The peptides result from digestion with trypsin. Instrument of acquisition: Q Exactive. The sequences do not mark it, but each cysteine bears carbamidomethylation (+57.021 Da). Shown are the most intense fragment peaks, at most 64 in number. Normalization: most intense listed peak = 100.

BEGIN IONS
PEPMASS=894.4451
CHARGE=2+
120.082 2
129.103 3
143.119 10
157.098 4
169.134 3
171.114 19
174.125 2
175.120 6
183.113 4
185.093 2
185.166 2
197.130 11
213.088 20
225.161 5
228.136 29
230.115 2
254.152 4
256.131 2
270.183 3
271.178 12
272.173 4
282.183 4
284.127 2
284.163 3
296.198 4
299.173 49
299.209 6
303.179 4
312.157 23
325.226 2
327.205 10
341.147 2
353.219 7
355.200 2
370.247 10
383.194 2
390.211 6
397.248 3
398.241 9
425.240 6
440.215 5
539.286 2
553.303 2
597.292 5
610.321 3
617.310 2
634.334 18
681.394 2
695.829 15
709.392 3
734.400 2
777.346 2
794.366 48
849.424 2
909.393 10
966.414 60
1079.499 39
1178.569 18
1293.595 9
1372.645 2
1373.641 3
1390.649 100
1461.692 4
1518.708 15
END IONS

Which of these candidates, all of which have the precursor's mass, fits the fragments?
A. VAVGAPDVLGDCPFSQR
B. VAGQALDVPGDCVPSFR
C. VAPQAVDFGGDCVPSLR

Choice A (VAVGAPDVLGDCPFSQR). Matched fragment ions of the b and y series: 20 for A, 3 for B and 2 for C.

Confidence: 0.99
Identified fragments:
F immonium: 120.082
internal VG-CO: 129.103
a2: 143.119
internal VG: 157.098
b2: 171.114
y1: 175.120
internal PD-CO: 185.093
internal PD: 213.088
internal AVG: 228.136
b3: 270.183
internal APD: 284.127
internal AVGA: 299.173
a4: 299.209
y2: 303.179
internal PDV: 312.157
b4: 327.205
internal GAPD: 341.147
a5: 370.247
internal APDV: 383.194
y3: 390.211
b5: 398.241
internal PDVL: 425.240
internal PDVLGD: 597.292
b7: 610.321
y5-NH3: 617.310
y5: 634.334
a8: 681.394
y12^2: 695.829
b8: 709.392
y6-NH3: 777.346
y6: 794.366
y7: 909.393
y8: 966.414
y9: 1079.499
y10: 1178.569
y11: 1293.595
y12-H2O: 1372.645
y12: 1390.649
y13: 1461.692
y14: 1518.708